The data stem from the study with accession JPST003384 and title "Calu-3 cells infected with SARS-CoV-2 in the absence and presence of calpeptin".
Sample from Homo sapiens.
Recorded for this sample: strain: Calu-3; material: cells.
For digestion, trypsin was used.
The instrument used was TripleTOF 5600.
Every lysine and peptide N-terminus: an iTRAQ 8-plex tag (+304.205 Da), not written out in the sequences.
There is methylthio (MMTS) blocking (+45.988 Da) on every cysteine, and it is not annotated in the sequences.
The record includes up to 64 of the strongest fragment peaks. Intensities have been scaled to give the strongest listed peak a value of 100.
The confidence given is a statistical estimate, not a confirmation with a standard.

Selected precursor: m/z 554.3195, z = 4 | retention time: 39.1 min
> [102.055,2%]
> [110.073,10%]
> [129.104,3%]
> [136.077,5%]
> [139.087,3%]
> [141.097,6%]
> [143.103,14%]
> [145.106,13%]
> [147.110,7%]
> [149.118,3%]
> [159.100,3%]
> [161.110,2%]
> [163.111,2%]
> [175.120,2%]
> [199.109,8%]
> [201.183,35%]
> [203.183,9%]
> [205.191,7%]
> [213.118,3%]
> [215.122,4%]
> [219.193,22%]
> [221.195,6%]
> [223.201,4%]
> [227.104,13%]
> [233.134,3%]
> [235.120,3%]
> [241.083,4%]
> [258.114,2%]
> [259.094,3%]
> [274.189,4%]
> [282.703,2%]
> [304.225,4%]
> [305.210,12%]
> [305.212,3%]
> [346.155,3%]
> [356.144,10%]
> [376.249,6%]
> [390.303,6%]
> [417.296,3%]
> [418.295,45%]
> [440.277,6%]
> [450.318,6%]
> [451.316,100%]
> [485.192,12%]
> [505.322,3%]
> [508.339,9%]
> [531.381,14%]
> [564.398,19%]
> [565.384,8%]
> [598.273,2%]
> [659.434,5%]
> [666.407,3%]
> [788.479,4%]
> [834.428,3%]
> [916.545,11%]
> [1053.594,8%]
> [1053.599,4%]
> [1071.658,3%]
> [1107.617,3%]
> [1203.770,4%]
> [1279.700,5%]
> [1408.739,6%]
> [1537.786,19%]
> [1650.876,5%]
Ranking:
  LIQEQHPEEELIK, probability 0.99
Mods: only the fixed ones; Calculated mass: 2213.2517 Da; Matched intensity: 55%; Cleavages seen: 11 of 12; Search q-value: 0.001; Species: Homo sapiens; Precursor neutral mass: 2213.249 Da; Order not fixed by the main ion series: P7-E8
Annotated peaks:
* 451.316 = y_1
* 564.398 = y_2
* 282.703 = y_2++
* 418.295 = b_1
* 531.381 = b_2
* 659.434 = b_3
* 788.479 = b_4
* 916.545 = b_5
* 1053.599 = b_6
* 1279.700 = b_8
* 1408.739 = b_9
* 1537.786 = b_10
* 1650.876 = b_11
* 274.189 = y_2-NH3++
* 390.303 = a_1
* 199.109 = internal-PE-CO
* 227.104 = internal-PE
* 235.120 = internal-HP
* 241.083 = internal-EE-H2O
* 259.094 = internal-EE
* 356.144 = internal-PEE
* 598.273 = internal-PEEEL
* 102.055 = imm(E)
* 110.073 = imm(H)
* 305.212 = intact tag